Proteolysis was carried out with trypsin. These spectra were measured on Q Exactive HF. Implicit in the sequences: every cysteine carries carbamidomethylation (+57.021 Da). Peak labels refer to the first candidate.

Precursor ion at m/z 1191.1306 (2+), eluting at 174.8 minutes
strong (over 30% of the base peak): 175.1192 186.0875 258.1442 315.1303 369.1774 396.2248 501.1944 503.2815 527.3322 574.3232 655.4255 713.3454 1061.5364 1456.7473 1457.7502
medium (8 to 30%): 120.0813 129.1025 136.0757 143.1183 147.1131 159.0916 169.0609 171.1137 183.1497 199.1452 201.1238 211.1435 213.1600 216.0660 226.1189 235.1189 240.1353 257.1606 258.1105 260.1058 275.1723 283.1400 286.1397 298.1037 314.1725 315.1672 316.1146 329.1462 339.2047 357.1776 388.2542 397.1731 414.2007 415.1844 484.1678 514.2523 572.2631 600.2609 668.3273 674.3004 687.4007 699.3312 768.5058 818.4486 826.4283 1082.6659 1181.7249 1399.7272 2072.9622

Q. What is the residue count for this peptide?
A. 22 residues.

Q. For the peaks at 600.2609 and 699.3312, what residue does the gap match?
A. Gap: 99.0703 | Match: valine (V) | Residue mass: 99.0684

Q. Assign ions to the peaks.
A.
* 147.11 = y1
* 275.17 = y2
* 388.25 = y3
* 503.28 = y4
* 574.32 = y5
* 687.40 = y6
* 818.45 = y7
* 1061.54 = y9
* 1399.73 = y12
* 1456.75 = y13
* 186.09 = b2
* 315.13 = b3
* 501.19 = b5
* 600.26 = b6
* 699.33 = b7
* 129.10 = y1-18
* 257.16 = y2-18
* 258.14 = y2-17
* 169.06 = b2-17
* 298.10 = b3-17
* 484.17 = b5-17
* 283.14 = int GPQ
* 286.14 = int ADV
* 314.17 = int DVV
* 316.11 = int EAD
* 329.15 = int QEA
* 339.20 = int PQI
* 357.18 = int DIQ
* 396.22 = int LGPQ
* 415.18 = int EADV
* 713.35 = int PQIGWM
* 159.09 = Imm-W
* 1457.75 = y13 iso1

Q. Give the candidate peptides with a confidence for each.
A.
  GQEADVVLLGPQIGWMLADIQK (confidence 0.99)

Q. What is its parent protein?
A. PTS system N,N'-diacetylchitobiose-specific EIIB component (chbB, B4EZW7, Proteus mirabilis), residues 48 to 69.

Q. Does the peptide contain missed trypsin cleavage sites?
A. Missed sites: 0.

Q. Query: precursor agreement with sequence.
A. theoretical_mz=1191.1303; error=+0.2 ppm.

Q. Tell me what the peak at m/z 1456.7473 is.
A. At m/z 1456.7473: y13, corresponding to the last 13 residues (GPQIGWMLADIQK), charge 1+.